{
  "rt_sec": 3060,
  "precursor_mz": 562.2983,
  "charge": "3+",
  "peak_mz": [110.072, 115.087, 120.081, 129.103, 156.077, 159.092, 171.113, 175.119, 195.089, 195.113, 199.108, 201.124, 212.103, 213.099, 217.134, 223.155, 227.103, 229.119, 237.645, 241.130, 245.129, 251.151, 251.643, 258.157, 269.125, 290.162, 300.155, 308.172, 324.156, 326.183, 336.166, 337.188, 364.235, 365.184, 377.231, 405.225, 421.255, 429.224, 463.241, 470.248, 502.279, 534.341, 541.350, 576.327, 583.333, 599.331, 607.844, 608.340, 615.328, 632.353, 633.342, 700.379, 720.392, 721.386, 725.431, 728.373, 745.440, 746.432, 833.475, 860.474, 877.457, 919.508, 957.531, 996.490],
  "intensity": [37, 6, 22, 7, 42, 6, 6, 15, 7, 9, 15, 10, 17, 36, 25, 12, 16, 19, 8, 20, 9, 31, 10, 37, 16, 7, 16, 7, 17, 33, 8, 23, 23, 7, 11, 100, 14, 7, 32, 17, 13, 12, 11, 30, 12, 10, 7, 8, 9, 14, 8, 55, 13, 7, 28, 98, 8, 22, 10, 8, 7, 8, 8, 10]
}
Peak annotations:
110.072	imm H
120.081	imm F
156.077	y1
171.113	int GI
195.089	y2-H2O
195.113	int PP
199.108	int PE-CO
212.103	int PN
213.099	y2
217.134	int FP-CO
223.155	int LH-CO
227.103	int PE
241.130	b2-NH3
245.129	int FP
251.151	int LH
251.643	b4++
258.157	b2
269.125	int PNG
308.172	y3-H2O
324.156	int PPE
326.183	y3
364.235	int ILH
377.231	a3
405.225	b3
421.255	int GILH
463.241	y4
502.279	b4
576.327	y5
599.331	b5
632.353	int PNGILH
700.379	a6
728.373	b6
746.432	y7
860.474	y8
957.531	y9
996.490	b9
Best hit: TRFPPEPNGILHIGH
Reliability: 0.90
Elemental formula: C77H117N23O20 | Monoisotopic mass: 1683.8845 Da | Bonds covered: 13 of 14 | Order not shown by the fragments: T1-R2

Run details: Material from Homo sapiens was analysed. Spectra were acquired by HCD fragmentation.